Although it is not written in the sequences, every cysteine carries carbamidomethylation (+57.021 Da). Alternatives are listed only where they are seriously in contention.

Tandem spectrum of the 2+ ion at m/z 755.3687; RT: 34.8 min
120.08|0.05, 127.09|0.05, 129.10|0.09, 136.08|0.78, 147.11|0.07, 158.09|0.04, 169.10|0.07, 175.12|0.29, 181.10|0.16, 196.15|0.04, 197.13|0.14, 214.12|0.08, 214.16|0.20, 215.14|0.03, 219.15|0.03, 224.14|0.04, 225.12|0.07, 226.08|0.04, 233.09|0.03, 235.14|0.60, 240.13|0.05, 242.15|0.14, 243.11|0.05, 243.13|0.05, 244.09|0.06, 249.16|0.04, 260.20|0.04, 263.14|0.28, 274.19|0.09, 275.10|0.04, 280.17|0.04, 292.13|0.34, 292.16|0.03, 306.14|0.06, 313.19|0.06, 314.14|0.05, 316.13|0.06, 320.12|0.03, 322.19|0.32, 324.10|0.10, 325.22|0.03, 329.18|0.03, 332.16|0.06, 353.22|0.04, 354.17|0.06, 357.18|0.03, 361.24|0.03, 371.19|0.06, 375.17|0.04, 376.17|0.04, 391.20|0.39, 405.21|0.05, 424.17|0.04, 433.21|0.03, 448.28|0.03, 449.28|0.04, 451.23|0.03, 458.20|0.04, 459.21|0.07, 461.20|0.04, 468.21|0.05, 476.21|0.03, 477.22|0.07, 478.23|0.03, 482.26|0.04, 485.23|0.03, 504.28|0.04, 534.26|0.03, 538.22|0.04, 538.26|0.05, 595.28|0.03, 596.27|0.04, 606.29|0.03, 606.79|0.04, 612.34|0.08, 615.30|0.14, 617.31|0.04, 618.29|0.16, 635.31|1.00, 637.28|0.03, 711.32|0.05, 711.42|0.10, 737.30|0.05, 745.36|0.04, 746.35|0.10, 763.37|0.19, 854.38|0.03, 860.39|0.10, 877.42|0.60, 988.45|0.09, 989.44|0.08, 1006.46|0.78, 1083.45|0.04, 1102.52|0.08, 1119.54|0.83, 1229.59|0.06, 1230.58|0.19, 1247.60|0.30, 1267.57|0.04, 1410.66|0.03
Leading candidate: VYQLENQPSEFR (confidence 99%)
Molecular formula: C67H100N18O22; Mass error: -2.1 ppm; Organism: Homo sapiens; Measured neutral mass: 1508.723 Da; Order taken from the database: none
Peaks accounted for: immonium F 120.08, immonium Y 136.08, y_1-17 158.09, y_1 175.12, int QL-28 214.16, int LE-28 215.14, int LE-18 225.12, int EN-18 226.08, a_2 235.14, int QL 242.15, int NQ 243.11, int LE 243.13, int EN 244.09, b_2 263.14, int YQ 292.13, int PSE 314.14, y_2 322.19, int LEN 357.18, int QLE 371.19, b_3 391.20, int YQL 405.21, y_3 451.23, int PSEF 461.20, int QLEN 485.23, b_4 504.28, int YQLE 534.26, y_4 538.26, y_10-18^2+ 615.30, y_5-18 617.31, y_5-17 618.29, y_5 635.31, y_6-18 745.36, y_6-17 746.35, y_6 763.37, y_7-17 860.39, y_7 877.42, y_8-18 988.45, y_8-17 989.44, y_8 1006.46, y_9-17 1102.52, y_9 1119.54, y_10-18 1229.59, y_10-17 1230.58, y_10 1247.60, y_11 1410.66

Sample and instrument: Origin (species): Homo sapiens. The sample: clinical group: histologically normal; time: adult; material: monocytes; extract: basic reversed-phase peptide fractionation; method: basic reversed-phase fractionation, LTQ Orbitrap Elite; fraction: 17. The experiment used HCD for fragmentation.